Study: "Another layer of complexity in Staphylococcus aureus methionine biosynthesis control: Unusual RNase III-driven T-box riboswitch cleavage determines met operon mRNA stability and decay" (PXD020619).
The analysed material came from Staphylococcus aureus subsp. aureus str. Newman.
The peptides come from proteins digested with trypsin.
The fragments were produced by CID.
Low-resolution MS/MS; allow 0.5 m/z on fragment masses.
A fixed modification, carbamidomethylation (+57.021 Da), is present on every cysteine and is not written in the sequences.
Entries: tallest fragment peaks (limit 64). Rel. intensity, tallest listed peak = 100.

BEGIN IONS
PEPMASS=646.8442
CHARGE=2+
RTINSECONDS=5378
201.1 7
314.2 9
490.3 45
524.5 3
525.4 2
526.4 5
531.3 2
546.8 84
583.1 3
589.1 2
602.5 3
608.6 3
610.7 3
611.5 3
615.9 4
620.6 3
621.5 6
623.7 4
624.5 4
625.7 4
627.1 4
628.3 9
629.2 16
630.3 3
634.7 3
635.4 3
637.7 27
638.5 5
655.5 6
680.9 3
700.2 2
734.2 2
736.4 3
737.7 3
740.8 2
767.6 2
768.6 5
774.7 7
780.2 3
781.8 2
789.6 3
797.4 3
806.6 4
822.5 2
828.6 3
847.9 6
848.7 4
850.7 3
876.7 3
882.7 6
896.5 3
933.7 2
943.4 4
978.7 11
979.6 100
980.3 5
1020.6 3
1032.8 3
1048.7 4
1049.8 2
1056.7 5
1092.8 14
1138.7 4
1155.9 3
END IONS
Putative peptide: AELPNLEEELK[Label:13C(6)15N(2)]
Reliability: 50%
Lower-ranked matches: AELPNIEEELK[Label:13C(6)15N(2)] [50%]
The I/L forms fit the peaks equally well.
Peaks accounted for (best match): {"b2+": 201.1, "b3+": 314.2, "y8++": 490.3, "b5+": 525.4, "y4+": 526.4, "y9++": 546.8, "b6-NH3+": 621.5, "prec-H2O++": 637.7, "y5+": 655.5, "b7+": 767.6, "y6+": 768.6, "b8+": 896.5, "y8+": 979.6, "y9+": 1092.8, "b10+": 1138.7}